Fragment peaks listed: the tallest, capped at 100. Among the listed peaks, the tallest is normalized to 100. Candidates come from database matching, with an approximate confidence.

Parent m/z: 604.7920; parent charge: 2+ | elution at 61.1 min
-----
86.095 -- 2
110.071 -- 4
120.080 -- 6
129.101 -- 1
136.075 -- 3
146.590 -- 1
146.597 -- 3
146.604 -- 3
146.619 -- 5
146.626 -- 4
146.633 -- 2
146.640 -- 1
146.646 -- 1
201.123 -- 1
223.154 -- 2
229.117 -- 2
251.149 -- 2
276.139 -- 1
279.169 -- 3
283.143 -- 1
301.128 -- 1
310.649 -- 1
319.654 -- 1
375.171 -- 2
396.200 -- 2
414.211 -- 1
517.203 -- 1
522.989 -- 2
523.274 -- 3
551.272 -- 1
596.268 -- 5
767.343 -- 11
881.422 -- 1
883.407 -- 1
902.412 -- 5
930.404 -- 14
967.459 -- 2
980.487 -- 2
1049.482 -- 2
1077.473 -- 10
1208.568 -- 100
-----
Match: HIYHSEYFL (prob. 0.99)
Matched intensity: 81% | Backbone bonds with an ion: 7 of 8 | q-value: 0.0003 | Order not fixed by the main ion series: H1-I2
Fragment annotation: {"p+": 1208.57, "b7+": 930.40, "b6+": 767.34, "b8+": 1077.47, "immonium F": 120.08, "a7+": 902.41, "immonium H": 110.07, "immonium Y": 136.08, "a4+": 523.27, "y2+": 279.17, "a8+": 1049.48, "b3-H2O+": 396.20, "b6-H2O++": 375.17, "b2+": 251.15, "a2+": 223.15, "immonium L/I": 86.10, "b4++": 276.14, "b3+": 414.21, "b5-H2O++": 310.65, "b5++": 319.65, "b4+": 551.27, "internal-YHSE": 517.20}

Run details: Biological source: Homo sapiens. Sample details: run type: fraction series; strain: SK-N-MC expressing HLA-A*02:01; material: cells; health: Ewing sarcoma; treatment: untreated; extract: HLA class I peptides (bb7.2 immunoprecipitation); fraction: 5. The analysis was done without digesting the sample with a protease. Instrument for these spectra: Orbitrap Fusion.